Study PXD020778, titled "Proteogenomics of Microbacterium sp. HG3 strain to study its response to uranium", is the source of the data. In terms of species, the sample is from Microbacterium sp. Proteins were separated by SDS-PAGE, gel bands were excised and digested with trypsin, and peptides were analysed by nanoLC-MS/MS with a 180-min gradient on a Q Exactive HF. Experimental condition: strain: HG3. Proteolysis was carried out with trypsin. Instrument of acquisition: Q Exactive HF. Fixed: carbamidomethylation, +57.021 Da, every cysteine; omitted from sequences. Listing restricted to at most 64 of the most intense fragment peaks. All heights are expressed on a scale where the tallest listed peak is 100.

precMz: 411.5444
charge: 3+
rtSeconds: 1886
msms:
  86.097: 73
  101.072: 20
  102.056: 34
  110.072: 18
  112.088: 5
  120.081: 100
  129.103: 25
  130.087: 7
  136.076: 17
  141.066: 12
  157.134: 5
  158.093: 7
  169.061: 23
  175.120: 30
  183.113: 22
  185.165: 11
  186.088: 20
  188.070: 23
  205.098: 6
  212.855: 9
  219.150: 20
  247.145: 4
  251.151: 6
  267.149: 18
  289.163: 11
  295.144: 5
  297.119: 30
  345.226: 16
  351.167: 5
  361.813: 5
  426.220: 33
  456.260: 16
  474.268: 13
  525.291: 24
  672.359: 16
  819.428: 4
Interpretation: EGQVFFVHNR
ID confidence: 99%
Alternatives: none
Theoretical neutral mass: 1231.6098 Da
Mass error: +1.3 ppm
Intensity explained: 61%
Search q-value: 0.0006
Observed mass: 1231.611 Da
Order not shown by the fragments: E1-V4
Matched peaks: imm Q 101.072; a1+ 102.056; imm H 110.072; imm R-NH3 112.088; imm F 120.081; y1-NH3+ 158.093; b2-H2O+ 169.061; y1+ 175.120; internal GQ 186.088; internal VF-CO 219.150; internal VF 247.145; internal FF-CO 267.149; y2+ 289.163; internal FF 295.144; b3-H2O+ 297.119; y3+ 426.220; y4+ 525.291; y5+ 672.359; y6+ 819.428